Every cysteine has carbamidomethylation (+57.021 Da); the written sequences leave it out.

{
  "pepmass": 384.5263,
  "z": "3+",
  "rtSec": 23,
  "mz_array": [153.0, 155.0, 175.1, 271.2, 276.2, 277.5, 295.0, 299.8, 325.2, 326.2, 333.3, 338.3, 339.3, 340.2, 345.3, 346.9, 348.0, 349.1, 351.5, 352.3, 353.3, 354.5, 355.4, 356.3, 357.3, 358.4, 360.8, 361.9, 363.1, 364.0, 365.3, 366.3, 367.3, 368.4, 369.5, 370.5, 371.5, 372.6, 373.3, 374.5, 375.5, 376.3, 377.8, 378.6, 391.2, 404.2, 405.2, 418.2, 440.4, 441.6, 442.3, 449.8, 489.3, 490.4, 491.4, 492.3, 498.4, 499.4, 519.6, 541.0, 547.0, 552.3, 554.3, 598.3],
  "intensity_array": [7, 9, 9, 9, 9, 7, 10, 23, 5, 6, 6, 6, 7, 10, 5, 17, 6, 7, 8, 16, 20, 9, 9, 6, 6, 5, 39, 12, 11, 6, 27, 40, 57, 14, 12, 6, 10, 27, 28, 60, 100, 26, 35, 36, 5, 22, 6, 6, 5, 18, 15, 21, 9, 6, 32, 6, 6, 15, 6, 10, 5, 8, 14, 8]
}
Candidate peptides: {"[+42.0106]-AGVHFGHQTR": 0.80}
Peak labels: 153.0 b2-H2O, 175.1 y1, 276.2 y2, 299.8 y5^2+, 373.3 y6^2+, 374.5 b7^2+, 378.6 prec-H2O^3+, 404.2 y3, 405.2 y3 M+1, 441.6 y7^2+, 489.3 b9^2+, 491.4 y8^2+, 554.3 b5, 598.3 y5

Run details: Digest: trypsin. The mass spectrometer used for acquisition was LTQ Orbitrap Velos. Low-resolution MS/MS; allow 0.5 m/z on fragment masses.